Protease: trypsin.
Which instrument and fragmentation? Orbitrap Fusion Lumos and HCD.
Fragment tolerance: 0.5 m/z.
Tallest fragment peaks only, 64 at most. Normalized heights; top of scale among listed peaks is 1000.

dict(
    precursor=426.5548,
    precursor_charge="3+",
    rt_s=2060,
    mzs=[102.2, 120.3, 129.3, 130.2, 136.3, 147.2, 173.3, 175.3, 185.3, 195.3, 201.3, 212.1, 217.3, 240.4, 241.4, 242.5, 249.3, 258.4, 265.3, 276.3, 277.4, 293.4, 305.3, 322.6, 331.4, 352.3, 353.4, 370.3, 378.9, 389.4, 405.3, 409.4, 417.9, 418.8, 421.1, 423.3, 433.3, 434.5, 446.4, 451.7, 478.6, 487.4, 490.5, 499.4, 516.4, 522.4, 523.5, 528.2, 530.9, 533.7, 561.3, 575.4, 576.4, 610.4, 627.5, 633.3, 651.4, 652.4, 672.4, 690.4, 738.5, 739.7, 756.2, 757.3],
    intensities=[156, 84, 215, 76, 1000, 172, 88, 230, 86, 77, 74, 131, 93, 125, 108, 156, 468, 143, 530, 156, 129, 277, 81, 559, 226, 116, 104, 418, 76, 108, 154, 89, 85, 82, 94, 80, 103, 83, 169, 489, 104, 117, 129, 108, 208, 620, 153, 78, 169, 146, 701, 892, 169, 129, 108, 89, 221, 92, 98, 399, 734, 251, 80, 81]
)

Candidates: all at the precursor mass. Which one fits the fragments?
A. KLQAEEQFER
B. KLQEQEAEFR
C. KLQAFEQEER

Candidate B. Count of matched b and y ions: 8 for A, 14 for B and 12 for C.

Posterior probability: 99%
Peak assignments:
  120.3 immonium F
  175.3 y1
  242.5 b2
  305.3 b5-H2O 2+ or y2-NH3
  352.3 b3-H2O
  370.3 b3
  378.9 b6 2+
  433.3 y3-H2O
  499.4 b4
  522.4 y4
  523.5 y4 M+1
  575.4 y9 2+
  627.5 b5
  651.4 y5
  652.4 y5 M+1